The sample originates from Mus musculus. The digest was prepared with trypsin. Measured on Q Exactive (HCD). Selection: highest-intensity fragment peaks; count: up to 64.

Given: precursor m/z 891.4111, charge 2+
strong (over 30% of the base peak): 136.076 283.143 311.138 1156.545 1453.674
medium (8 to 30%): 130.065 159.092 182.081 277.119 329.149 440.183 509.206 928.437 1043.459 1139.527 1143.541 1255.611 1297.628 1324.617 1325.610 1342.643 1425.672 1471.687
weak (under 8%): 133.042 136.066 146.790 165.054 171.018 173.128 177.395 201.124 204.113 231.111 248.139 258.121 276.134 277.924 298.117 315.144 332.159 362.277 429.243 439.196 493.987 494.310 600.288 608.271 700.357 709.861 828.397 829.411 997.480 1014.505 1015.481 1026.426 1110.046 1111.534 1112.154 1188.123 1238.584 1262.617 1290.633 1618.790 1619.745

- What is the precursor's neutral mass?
  Neutral mass: 1780.808 Da; formula: (m/z − 1.00728) × 2.

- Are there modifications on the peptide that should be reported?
  No modifications to list.

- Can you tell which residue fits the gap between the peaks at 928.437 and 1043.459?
  The gap is 115.022, which matches aspartate (D), residue mass 115.027.

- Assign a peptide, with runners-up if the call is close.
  {"YFESVLDREWQFY": 0.99}

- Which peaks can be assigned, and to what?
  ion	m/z
immonium Y	136.076
immonium W	159.092
y1	182.081
int QF-CO	248.139
int QF	276.134
int FE	277.119
a2	283.143
b2	311.138
int WQ	315.144
y2	329.149
y3-H2O	439.196
b3	440.183
b4-H2O	509.206
int REWQ	600.288
b5-H2O	608.271
y6	928.437
y7-NH3	1026.426
y7	1043.459
b9	1139.527
y8	1156.545
y9-NH3	1238.584
y9	1255.611
a10	1297.628
y10-H2O	1324.617
b10	1325.610
y10	1342.643
a11	1425.672
b11	1453.674
y11	1471.687

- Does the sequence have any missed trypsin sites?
  1, namely after R8.

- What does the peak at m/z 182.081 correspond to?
  The peak at m/z 182.081 is y1: the last residue (Y), charge 1+.